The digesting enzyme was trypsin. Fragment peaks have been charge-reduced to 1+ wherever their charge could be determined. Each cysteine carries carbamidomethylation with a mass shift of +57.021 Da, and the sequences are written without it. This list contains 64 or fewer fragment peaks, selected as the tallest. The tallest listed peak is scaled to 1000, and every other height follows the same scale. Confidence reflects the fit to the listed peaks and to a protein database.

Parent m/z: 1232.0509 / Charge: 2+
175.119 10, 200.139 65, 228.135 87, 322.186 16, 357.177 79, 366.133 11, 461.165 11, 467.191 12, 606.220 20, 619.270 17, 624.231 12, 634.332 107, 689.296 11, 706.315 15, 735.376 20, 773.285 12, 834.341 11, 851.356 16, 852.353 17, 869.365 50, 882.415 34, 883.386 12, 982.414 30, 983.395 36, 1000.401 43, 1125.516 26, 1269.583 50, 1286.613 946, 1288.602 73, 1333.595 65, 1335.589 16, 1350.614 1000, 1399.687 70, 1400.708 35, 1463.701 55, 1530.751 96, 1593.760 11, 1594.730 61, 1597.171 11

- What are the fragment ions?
  1350.614 y(11), 1286.613 y(11)-CH4SO, 634.332 y(5), 228.135 b(2), 357.177 b(3), 1399.687 y(12)-CH4SO, 1333.595 y(11)-NH3, 200.139 a(2), 1594.730 y(13), 1463.701 y(12), 869.365 b(7), 1000.401 b(8), 983.395 b(8)-NH3, 882.415 y(7), 982.414 b(8)-H2O, 1125.516 y(9), 735.376 y(6), 852.353 b(7)-NH3, 619.270 b(5), 322.186 y(2), 851.356 b(7)-H2O, 706.315 b(6), 175.119 y(1)

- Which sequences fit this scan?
  1. NIEFDSYMIPQNEM[Oxidation]TPTNFR - 99%